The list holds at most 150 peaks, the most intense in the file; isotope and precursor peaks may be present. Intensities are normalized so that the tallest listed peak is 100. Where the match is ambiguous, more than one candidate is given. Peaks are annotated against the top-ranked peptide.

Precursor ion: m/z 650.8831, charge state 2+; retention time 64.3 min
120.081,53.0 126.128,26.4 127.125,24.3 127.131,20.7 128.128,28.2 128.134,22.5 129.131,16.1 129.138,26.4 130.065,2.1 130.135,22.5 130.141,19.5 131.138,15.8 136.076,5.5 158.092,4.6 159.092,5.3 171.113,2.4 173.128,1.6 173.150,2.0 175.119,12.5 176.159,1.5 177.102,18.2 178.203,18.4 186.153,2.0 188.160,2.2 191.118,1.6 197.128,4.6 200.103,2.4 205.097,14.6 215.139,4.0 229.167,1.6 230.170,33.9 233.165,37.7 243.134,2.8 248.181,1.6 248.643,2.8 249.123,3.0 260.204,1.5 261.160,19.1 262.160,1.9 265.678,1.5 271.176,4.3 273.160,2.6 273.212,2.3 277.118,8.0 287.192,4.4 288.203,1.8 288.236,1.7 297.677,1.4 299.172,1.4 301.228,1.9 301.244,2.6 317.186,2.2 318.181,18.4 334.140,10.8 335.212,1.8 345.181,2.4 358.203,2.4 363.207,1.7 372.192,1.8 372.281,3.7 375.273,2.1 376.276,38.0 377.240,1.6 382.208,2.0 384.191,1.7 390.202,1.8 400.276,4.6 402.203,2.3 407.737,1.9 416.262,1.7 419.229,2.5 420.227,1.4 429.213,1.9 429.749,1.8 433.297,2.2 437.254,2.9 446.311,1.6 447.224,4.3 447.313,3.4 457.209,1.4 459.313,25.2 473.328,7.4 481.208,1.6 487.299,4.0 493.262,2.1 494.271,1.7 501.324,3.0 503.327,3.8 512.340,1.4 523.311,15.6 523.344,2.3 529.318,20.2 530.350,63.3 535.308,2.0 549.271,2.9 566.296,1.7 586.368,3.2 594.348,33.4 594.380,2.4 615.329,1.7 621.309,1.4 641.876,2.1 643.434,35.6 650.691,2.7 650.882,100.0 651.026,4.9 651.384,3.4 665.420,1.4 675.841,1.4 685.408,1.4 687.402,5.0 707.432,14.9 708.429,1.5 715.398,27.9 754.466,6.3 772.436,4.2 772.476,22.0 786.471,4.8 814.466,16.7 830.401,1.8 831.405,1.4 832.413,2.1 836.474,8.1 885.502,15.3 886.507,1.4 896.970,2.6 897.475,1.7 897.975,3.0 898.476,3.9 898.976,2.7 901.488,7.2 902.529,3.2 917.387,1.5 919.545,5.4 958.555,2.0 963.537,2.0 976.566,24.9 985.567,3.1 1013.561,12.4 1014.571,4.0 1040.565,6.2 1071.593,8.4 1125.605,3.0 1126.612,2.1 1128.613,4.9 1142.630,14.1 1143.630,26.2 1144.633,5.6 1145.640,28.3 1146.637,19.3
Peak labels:
126.128 reporter ion
127.125 reporter ion
127.131 reporter ion
128.128 reporter ion
128.134 reporter ion
129.131 reporter ion
129.138 reporter ion
130.135 reporter ion
130.141 reporter ion
131.138 reporter ion
158.092 y1-NH3
159.092 W immonium
175.119 y1
230.170 cleaved tag
271.176 y2-NH3
287.192 b1
288.203 y2
372.281 a2
400.276 b2
416.262 y3
487.299 y4
501.324 a3
529.318 b3
586.368 y5
641.876 prec-H2O^2+
650.882 prec^2+
651.384 prec^2+ iso1
687.402 a4
715.398 b4
786.471 a5
814.466 b5
885.502 b6
886.507 b6 iso1
901.488 y7
985.567 a7
1013.561 b7
1014.571 b7 iso1
Candidate peptides:
  [TMT6plex]-GLEWVAQIR (confident)
Modifications: a TMT 6/10/11-plex tag on the N-terminus | Theoretical neutral mass: 1299.7502 Da | Error: +1.1 ppm | Matched intensity: 40% | Measured neutral mass: 1299.752 Da | Order taken from the database: none

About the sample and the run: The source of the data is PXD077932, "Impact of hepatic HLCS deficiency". organism=Mus musculus. Sample details: run type: fraction series; material: liver; genotype: Hlcs floxed; time: 24 h fasted; tmt mix: eGFP-injected control and iCre-injected Hlcs liver knockout; fraction: 9. Protease used: trypsin. Which instrument and fragmentation? Orbitrap Fusion Lumos and HCD.